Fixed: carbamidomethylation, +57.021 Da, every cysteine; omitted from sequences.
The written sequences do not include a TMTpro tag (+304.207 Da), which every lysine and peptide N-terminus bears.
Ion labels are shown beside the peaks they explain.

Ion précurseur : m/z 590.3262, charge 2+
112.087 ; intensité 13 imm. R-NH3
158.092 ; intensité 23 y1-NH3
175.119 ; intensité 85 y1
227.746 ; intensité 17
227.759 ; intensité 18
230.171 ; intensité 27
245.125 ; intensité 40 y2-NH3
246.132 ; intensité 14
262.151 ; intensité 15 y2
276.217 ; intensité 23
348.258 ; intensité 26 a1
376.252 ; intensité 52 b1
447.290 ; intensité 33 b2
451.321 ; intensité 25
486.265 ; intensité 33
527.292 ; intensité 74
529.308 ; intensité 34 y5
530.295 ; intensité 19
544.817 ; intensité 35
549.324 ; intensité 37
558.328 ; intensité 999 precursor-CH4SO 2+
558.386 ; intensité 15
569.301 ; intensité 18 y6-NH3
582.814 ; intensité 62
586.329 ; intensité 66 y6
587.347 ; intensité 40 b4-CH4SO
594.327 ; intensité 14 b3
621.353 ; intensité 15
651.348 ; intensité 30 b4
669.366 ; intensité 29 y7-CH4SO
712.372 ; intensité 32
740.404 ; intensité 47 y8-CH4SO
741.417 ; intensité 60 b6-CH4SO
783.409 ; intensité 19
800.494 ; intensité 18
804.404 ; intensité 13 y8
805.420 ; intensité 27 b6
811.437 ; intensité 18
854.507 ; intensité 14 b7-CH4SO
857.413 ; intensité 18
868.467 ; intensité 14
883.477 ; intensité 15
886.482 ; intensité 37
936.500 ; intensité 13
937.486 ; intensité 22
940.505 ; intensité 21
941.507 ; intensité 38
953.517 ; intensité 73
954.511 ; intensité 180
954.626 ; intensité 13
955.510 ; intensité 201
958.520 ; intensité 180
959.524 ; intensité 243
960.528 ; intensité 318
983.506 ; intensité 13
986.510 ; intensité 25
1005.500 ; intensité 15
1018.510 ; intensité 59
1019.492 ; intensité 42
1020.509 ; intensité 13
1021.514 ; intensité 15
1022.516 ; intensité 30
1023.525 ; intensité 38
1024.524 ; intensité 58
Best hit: AAM(+15.99)GPGISR (0.90)
Mods: oxidation on M3
Elemental formula: C43[13C]7H87N13[15N]2O15S
Calculated mass: 1178.6402 Da
Mass error: -2.0 ppm
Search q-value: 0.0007
Source protein: Phosphopentomutase (PGM2, Q96G03)
Residues: 64-72
Precursor neutral mass: 1178.638 Da

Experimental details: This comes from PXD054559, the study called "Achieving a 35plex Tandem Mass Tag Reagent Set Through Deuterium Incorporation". Sample: Homo sapiens. Conditions of this sample: material: cells. Proteolysis was carried out with trypsin. Fragmentation type: HCD.